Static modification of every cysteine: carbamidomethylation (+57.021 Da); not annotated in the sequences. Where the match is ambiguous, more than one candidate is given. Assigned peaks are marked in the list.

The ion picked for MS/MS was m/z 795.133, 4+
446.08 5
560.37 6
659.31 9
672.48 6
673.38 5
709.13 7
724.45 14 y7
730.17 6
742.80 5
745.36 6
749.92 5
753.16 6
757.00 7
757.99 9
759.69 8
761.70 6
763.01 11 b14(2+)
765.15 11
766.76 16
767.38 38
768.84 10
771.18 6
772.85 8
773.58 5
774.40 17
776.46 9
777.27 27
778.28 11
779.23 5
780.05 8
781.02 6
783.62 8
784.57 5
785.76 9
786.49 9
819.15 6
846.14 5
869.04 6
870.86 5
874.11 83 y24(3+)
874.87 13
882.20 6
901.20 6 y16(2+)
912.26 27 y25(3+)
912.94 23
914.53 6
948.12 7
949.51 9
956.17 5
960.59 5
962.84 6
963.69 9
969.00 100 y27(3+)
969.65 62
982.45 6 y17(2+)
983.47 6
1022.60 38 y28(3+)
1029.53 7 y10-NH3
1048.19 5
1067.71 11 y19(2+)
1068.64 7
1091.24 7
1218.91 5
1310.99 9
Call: ICGLDPSSTLGIYFEVVNQHNAPIPQGGR with a calcium ion in place of two protons (+37.947 Da) (unlocalised), probability 0.40; else something else, probability 0.60
Measured neutral mass: 3176.503 Da

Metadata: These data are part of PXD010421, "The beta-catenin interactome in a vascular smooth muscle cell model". This one is from Rattus norvegicus. Recorded for this sample: strain: A10 (ATCC CRL-1476); material: aortic vascular smooth muscle cells; medium: high glucose DMEM with 10% fetal bovine serum; treatment: rabbit serum control pull-down; extract: immunoprecipitate eluate. Peptides were generated by digestion with trypsin. Run on LTQ Orbitrap Elite, fragmented with CID. Fragments were measured at unit resolution, so match them within 0.5 m/z.